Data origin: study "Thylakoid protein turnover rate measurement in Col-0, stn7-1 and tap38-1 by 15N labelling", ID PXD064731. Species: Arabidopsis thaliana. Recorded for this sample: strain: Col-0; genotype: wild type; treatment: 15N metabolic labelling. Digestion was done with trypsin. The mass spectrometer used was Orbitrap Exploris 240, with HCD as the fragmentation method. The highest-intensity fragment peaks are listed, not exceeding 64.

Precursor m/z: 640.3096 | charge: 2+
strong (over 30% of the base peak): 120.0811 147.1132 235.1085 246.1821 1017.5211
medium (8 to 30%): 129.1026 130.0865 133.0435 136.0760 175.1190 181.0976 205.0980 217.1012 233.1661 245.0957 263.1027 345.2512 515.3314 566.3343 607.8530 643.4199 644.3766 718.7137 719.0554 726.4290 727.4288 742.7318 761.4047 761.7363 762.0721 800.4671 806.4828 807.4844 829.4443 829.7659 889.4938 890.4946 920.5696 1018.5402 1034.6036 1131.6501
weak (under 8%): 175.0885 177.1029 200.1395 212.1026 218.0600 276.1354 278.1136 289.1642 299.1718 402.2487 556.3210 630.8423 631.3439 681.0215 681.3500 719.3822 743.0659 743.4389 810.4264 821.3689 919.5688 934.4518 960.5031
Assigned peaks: 175.1190 [y1] | 289.1642 [y2] | 402.2487 [y3] | 515.3314 [y4] | 644.3766 [y5] | 743.4389 [y6] | 800.4671 [y7] | 960.5031 [y8] | 1017.5211 [y9] | 263.1027 [b2] | 726.4290 [y6-NH3] | 245.0957 [b2-H2O] | 235.1085 [a2] | 120.0811 [Imm-F] | 133.0435 [Imm-C(cam)]
Best hit: DFGC[Carbamidomethyl]GVELINR
Probability correct: 0.99
Backbone bonds with an ion: 9 of 10
Measured neutral mass: 1278.605 Da
Stretches of unproven order: D1-F2
Looks chimeric with: M[Oxidation]PNIYNALVVK, 2+, precursor 639.35. Ions: 147.1132 [y1] | 246.1821 [y2] | 345.2512 [y3] | 643.4199 [y6] | 806.4828 [y7] | 919.5688 [y8]